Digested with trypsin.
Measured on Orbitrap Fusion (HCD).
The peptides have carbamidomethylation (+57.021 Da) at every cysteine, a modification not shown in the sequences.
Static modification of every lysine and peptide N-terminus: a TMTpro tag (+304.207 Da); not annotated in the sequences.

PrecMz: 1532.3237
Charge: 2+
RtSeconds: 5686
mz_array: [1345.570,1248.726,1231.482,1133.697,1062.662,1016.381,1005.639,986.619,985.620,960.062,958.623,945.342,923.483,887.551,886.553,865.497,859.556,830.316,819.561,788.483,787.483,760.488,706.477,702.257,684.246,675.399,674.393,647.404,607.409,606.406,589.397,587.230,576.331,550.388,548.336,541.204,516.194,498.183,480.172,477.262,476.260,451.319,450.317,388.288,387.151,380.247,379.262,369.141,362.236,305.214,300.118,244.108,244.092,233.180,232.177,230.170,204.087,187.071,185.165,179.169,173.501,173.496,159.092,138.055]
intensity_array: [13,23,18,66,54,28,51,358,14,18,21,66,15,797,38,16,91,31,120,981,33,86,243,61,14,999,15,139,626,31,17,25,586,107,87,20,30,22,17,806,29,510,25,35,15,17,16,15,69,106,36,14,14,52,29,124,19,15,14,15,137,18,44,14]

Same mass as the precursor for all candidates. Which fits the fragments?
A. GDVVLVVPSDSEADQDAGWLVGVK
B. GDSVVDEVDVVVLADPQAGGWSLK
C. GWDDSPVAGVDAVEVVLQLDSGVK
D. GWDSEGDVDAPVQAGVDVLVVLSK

Answer: A

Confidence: 99%
Peak assignments:
- W immonium, 159.092
- int(AD), 187.071
- int(DQ), 244.092
- int(GW), 244.108
- int(PSD), 300.118
- intact tag, 305.214
- b1, 362.236
- int(PSDS), 387.151
- y1, 451.319
- b2, 477.262
- int(PSDSE), 516.194
- a3, 548.336
- y2, 550.388
- b3, 576.331
- int(PSDSEA), 587.230
- y3-H2O, 589.397
- y3, 607.409
- a4, 647.404
- b4, 675.399
- y4, 706.477
- a5, 760.488
- b5, 788.483
- y5, 819.561
- a6, 859.556
- b6, 887.551
- a7, 958.623
- b7, 986.619
- y6, 1005.639
- y7, 1062.662
- y8, 1133.697
- y9, 1248.726